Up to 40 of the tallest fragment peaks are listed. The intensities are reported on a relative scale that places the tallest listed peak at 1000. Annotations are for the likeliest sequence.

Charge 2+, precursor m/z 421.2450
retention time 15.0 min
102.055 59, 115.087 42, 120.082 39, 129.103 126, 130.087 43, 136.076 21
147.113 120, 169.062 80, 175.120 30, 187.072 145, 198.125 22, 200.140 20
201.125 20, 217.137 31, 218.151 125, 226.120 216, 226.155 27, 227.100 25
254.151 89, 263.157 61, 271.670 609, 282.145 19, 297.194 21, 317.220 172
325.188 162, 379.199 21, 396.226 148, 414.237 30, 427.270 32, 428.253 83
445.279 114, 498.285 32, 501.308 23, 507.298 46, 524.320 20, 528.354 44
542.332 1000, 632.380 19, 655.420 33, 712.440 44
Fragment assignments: 147.113 [y1 +K]; 218.151 [y2 +A]; 317.220 [y3 +V]; 445.279 [y4 +Q]; 542.332 [y5 +P]; 271.670 [y5^2]; 655.420 [y6 +L]; 712.440 [y7 +G]; 187.072 [b2 +EG]; 129.103 [y1-H2O]; 130.087 [y1-NH3]; 200.140 [y2-H2O]; 201.125 [y2-NH3]; 427.270 [y4-H2O]; 428.253 [y4-NH3]; 263.157 [y5-NH3^2]; 169.062 [b2-H2O]; 282.145 [b3-H2O]; 379.199 [b4-H2O]; 102.055 [a1]; 198.125 [internal PQ-CO]; 226.120 [internal PQ]; 325.188 [internal PQV]; 396.226 [internal GLPQ]
Likeliest peptide: EGLPQVAK [0.99]
Mods: none
Molecular formula: C37H64N10O12
Monoisotopic mass: 840.4705 Da
Mass error: +5.9 ppm
Intensity explained: 87%
Cleavages seen: 7 of 7
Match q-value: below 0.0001
Protein match: Rubrerythrin, putative (DVU_2318, Q729N2)
Taxon: Nitratidesulfovibrio vulgaris
Neutral mass: 840.475 Da

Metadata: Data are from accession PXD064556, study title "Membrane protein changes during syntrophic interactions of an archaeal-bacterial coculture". The study's record names Nitratidesulfovibrio vulgaris str. Hildenborough and Methanococcus maripaludis S2. Experimental condition: material: whole cells; medium: CCMA medium, anaerobic, 37 °C; time: stationary phase. Digested with trypsin. Fragmentation was carried out by HCD, with Orbitrap Exploris 480 as the instrument.